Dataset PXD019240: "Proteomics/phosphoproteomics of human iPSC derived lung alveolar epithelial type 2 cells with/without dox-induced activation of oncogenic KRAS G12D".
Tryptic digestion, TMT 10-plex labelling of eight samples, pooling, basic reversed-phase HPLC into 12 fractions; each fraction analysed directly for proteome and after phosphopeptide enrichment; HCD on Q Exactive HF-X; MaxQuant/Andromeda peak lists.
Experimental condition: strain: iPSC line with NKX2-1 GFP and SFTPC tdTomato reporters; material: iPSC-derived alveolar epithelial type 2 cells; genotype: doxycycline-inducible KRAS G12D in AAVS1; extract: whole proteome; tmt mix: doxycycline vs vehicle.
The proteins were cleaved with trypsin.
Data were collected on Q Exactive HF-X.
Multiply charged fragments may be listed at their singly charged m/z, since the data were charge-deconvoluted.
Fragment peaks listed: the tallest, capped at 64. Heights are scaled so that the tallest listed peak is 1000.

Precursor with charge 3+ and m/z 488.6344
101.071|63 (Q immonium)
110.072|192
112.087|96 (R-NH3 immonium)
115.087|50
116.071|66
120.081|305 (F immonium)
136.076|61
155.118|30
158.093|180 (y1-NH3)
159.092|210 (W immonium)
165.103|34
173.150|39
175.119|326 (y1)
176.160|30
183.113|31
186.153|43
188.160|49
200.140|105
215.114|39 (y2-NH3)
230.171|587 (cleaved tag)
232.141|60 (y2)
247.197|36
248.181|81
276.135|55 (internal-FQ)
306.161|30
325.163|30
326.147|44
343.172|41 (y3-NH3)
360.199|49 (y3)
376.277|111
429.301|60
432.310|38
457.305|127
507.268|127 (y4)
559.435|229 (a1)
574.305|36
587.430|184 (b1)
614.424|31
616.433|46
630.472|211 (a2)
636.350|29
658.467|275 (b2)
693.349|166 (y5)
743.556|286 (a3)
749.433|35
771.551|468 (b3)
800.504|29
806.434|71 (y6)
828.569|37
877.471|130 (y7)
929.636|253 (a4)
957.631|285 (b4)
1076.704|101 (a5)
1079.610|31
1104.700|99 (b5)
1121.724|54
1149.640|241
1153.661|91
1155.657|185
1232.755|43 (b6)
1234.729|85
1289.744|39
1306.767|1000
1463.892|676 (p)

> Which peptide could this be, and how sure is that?
1) [TMT6plex]-K[TMT6plex]ALWFQGR 99%

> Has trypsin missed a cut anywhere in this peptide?
1 found, after K1.

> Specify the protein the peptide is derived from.
Matrin-3 (MATR3, P43243), residues 555 to 562.